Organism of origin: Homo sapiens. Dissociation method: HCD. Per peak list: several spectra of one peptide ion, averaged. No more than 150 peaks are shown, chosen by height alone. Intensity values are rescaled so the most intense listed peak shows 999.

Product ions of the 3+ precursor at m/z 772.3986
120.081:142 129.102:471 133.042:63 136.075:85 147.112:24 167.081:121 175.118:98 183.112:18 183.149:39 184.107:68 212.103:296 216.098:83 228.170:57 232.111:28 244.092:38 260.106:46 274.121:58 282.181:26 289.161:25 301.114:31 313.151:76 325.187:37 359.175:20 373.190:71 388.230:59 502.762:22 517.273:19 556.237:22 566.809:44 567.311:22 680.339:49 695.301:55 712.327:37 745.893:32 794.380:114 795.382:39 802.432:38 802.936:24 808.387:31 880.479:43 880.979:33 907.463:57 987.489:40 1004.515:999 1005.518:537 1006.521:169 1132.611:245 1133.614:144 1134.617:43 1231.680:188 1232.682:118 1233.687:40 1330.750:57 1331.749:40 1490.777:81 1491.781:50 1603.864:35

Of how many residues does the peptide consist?
The peptide has 20 residues.

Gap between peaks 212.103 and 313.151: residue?
The interval measures 101.048 and matches threonine (T), residue mass 101.048.

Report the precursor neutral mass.
Using (m/z − 1.00728) × 3, the mass is 2314.174 Da.

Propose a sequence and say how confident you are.
PNTNEGVLC[+57.0215]VVKPLNYEVNR
Assignment confidence: high

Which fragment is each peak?
133.042 → immonium C(cam)
136.075 → immonium Y
175.118 → y1
184.107 → a2
212.103 → b2
216.098 → internal-NT
228.170 → internal-VK
232.111 → internal-C[+57.0215]V-CO
244.092 → internal-NE
260.106 → internal-C[+57.0215]V
274.121 → internal-LC[+57.0215]
289.161 → y2
301.114 → internal-NEG
313.151 → b3
325.187 → internal-PLN
359.175 → internal-C[+57.0215]VV
373.190 → internal-VLC[+57.0215]
388.230 → y3
502.762 → y8++
517.273 → y4
556.237 → b5
566.809 → y9++
567.311 → y9++ M+1
680.339 → y5
695.301 → b7-NH3
712.327 → b7
745.893 → y12++
794.380 → y6
795.382 → y6 M+1
802.432 → y13++
802.936 → y13++ M+1
808.387 → b8-NH3
880.479 → y15++
880.979 → y15++ M+1
907.463 → y7
987.489 → y8-NH3
1004.515 → y8
1005.518 → y8 M+1
1006.521 → y8 M+2
1132.611 → y9
1133.614 → y9 M+1
1134.617 → y9 M+2
1231.680 → y10
1232.682 → y10 M+1
1233.687 → y10 M+2
1330.750 → y11
1331.749 → y11 M+1
1490.777 → y12
1491.781 → y12 M+1
1603.864 → y13

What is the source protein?
Desmocollin-1 (DSC1, Q08554), residues 409 to 428.

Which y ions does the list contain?
y1, y2, y3, y4, y5, y6, y7, y8, y9, y10, y11, y12, y13 and y15.

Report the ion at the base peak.
Ion y8 is the peak at m/z 1004.515: the last 8 residues (PLNYEVNR), charge 1+.

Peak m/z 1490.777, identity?
mz=1490.777; ion=y12; description=the last 12 residues (CVVKPLNYEVNR), charge 1+